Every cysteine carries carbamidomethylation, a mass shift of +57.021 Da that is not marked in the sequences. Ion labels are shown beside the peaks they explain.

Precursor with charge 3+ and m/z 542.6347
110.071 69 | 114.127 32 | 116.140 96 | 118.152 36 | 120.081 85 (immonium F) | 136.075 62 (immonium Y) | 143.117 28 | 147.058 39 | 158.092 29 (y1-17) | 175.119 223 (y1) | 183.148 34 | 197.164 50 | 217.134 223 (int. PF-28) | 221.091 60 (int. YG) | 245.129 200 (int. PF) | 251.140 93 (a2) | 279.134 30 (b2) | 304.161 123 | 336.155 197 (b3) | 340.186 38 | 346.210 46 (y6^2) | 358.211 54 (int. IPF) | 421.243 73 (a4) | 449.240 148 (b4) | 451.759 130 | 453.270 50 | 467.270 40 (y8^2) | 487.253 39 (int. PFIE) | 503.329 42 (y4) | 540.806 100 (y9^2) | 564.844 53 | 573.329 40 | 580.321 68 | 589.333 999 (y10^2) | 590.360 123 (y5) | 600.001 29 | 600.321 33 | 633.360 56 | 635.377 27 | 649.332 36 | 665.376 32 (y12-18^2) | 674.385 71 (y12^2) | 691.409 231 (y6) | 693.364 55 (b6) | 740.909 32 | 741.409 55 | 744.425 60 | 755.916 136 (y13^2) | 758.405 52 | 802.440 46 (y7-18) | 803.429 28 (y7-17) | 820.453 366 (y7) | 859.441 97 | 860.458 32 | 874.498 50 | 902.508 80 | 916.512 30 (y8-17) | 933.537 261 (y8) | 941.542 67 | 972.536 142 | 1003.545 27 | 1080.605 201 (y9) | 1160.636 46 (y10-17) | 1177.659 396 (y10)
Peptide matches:
  (+28.03)-SYGIPFIETSAK(+28.03)TR, probability 0.90
PTMs: dimethylation on the N-terminus and dimethylation on K12
Molecular formula: C75H120N18O22
Calculated monoisotopic mass: 1624.8825 Da
Precursor mass error: -0.1 ppm
Matched intensity: 73%
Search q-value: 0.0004
Order not shown by the fragments: A11-T13

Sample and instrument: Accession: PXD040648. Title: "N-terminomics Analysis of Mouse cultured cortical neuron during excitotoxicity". The biological source of the sample is Mus musculus. Sample details: strain: C57BL/6; material: primary cortical neurons (embryonic, 7 days in vitro); medium: neurobasal medium with B27; extract: N-terminal peptide enrichment (TAILS); fraction: fraction 2. Digestion: trypsin. The instrument in this experiment was LTQ Orbitrap; ions were fragmented by HCD.